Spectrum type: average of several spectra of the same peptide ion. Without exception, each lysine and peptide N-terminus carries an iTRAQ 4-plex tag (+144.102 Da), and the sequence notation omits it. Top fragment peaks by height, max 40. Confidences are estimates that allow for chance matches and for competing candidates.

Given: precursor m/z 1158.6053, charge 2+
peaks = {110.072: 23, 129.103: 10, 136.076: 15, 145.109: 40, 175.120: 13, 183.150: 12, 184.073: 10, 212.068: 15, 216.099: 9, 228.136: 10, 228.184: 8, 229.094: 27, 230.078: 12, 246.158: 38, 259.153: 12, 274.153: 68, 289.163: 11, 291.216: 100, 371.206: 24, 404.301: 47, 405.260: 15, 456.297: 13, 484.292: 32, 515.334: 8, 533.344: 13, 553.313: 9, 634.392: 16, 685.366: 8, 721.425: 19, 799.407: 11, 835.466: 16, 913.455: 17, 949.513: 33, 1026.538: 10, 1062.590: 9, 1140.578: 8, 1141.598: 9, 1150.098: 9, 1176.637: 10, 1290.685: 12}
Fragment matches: {"291.216": "y1", "404.301": "y2", "533.344": "y3", "634.392": "y4", "721.425": "y5", "835.466": "y6", "949.513": "y7", "1062.590": "y8", "1176.637": "y9", "1290.685": "y10", "274.153": "b1", "371.206": "b2", "484.292": "b3", "685.366": "b5", "799.407": "b6", "913.455": "b7", "1026.538": "b8", "1140.578": "b9", "515.334": "y3-H2O", "553.313": "b4-H2O", "246.158": "a1", "456.297": "a3", "1150.098": "parent-NH3 2+", "228.136": "internal-NL", "229.094": "internal-NN", "145.109": "tag ion", "1141.598": "b9 isotope"}
Match: EPISNNNLNNINNSTEIK, 99%
Modifications: only the fixed ones
Formula: C91[13C]6H162N28[15N]2O35
Monoisotopic mass: 2315.1961 Da
Cleavages seen: 16 of 17
Protein's organism: Plasmodium falciparum
Stretches of unproven order: S4-N5

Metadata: This sample is of Plasmodium falciparum origin. Precursors were fragmented using HCD.